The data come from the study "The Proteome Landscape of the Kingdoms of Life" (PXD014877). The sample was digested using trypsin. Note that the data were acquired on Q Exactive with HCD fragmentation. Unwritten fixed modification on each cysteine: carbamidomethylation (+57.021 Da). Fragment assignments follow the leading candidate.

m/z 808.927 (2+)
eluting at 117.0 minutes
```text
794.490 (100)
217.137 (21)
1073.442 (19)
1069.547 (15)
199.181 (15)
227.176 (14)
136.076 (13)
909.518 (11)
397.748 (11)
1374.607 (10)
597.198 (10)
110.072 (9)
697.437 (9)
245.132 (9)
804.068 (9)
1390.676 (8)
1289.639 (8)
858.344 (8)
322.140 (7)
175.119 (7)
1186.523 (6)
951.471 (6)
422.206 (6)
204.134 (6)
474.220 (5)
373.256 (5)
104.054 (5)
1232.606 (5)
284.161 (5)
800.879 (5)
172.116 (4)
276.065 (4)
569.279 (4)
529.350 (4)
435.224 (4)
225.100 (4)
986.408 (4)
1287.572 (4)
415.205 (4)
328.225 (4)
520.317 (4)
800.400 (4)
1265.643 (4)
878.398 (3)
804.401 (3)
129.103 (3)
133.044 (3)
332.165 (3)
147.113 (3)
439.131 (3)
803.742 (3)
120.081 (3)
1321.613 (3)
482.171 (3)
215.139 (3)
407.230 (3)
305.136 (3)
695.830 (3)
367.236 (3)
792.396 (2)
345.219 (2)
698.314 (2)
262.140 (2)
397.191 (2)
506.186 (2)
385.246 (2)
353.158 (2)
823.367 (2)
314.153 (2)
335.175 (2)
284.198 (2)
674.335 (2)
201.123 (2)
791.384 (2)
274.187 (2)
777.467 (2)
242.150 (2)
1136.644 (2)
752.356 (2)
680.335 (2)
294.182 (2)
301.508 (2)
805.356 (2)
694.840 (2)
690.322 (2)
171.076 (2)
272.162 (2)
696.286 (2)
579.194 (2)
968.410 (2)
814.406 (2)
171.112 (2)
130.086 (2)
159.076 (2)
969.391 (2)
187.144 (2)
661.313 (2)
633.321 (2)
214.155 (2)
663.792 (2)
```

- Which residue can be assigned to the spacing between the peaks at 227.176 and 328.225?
  A difference of 101.049 is observed; it matches threonine (T), residue mass 101.048.

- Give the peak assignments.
  794.490: y8
1069.547: y10
199.181: a2
227.176: b2
136.076: imm(Y)
909.518: y9
397.748: y8^2+
697.437: y7
1390.676: y13
1289.639: y12
322.140: internal TGY
175.119: y1
373.256: y3
1232.606: y11
276.065: internal CD
529.350: y5
435.224: internal LTGY
328.225: b3
133.044: imm(C(cam))
439.131: internal YCD
482.171: internal TGYC
215.139: internal LT
367.236: b4-18
385.246: b4
823.367: b7
274.187: y2
777.467: y8-17
805.356: b7-18
690.322: b6-18
272.162: internal LTG
159.076: internal TG
187.144: internal LT-28

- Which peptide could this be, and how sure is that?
  LLTGYCDPPAGVVVR (near certain, 99%)